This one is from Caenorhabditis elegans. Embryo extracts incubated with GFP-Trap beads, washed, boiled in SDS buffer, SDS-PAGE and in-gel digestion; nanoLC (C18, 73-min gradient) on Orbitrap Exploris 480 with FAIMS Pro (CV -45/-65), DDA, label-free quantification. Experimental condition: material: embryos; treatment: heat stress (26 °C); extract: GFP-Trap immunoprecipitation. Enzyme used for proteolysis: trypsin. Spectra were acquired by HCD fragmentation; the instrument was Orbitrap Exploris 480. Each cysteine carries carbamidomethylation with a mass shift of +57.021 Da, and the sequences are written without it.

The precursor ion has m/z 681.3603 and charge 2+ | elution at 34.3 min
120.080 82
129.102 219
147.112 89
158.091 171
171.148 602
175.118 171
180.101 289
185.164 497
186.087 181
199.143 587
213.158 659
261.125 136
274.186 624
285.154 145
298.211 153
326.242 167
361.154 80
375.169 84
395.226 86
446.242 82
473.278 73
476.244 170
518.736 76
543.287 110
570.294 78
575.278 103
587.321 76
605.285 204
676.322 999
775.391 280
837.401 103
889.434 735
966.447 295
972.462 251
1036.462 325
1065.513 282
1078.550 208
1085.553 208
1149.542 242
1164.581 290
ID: VLLM(+15.99)NVAESDVR, 99%
Elemental formula: C57H100N16O20S; Calculated monoisotopic mass: 1360.7021 Da; Mass error: +2.9 ppm; Intensity explained: 64%; Taxon: Caenorhabditis elegans; Residues whose order the peaks leave open: V1-L2, S9-D10
Assigned peaks:
- 158.091: y1-NH3+
- 175.118: y1+
- 185.164: a2+
- 213.158: b2+
- 261.125: internal-LM(+15.99)
- 274.186: y2+
- 285.154: internal-NVA
- 326.242: b3+
- 361.154: internal-M(+15.99)NV
- 375.169: internal-LM(+15.99)N
- 473.278: b4+
- 476.244: y4+
- 518.736: y9++
- 570.294: b5-NH3+
- 575.278: y10++
- 587.321: b5+
- 605.285: y5+
- 676.322: y6+
- 775.391: y7+
- 889.434: y8+
- 972.462: y9-CH4SO+
- 1036.462: y9+
- 1085.553: y10-CH4SO+
- 1149.542: y10+